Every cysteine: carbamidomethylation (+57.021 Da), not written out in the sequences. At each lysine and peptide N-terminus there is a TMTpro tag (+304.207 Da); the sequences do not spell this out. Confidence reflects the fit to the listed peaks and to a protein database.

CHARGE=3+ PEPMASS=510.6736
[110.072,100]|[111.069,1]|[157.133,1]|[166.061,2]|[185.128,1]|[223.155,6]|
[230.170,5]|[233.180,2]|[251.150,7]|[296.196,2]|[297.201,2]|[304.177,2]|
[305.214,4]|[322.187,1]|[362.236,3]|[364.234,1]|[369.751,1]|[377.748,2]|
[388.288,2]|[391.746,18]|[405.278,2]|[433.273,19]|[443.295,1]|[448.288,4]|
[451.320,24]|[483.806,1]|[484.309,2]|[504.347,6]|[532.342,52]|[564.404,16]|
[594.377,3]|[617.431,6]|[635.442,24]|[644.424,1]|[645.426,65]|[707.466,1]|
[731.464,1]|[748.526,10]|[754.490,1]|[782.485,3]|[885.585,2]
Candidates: {"VQLHLLAK": 0.90, "VQLHLALK": 0.05}
The peaks leave doubt about the order of one residue pair.
Modifications: only the fixed ones | Formula: C59[13C]14H126N14[15N]4O16 | Calculated mass: 1528.9950 Da | Precursor mass error: +2.6 ppm | Cleavages seen: 5 of 7 | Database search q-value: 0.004 | Source protein: Coiled-coil domain-containing protein 73 (CCDC73, Q6ZRK6) | Location: 147-154 | Organism: Homo sapiens | Neutral mass: 1528.999 Da | Residues whose order the peaks leave open: V1-Q2, L6-A7
Fragment assignments for the first candidate: 110.072 -> Imm-H, 157.133 -> internal LA-CO, 185.128 -> internal LA, 223.155 -> internal LH-CO, 251.150 -> internal LH, 305.214 -> cleaved tag, 364.234 -> internal LHL, 391.746 -> b4++, 443.295 -> y5++, 448.288 -> b5++, 451.320 -> y1+, 504.347 -> a2+, 532.342 -> b2+, 617.431 -> a3+, 635.442 -> y3+, 645.426 -> b3+, 748.526 -> y4+, 754.490 -> a4+, 782.485 -> b4+, 885.585 -> y5+

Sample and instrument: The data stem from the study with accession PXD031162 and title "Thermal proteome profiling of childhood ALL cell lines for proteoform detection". Species sampled: Homo sapiens. The sample: material: cells; health: childhood B cell precursor acute lymphoblastic leukemia; extract: soluble protein after heat treatment; fraction: 56. Enzyme: trypsin. Fragment spectra were generated by HCD and measured on Q Exactive HF.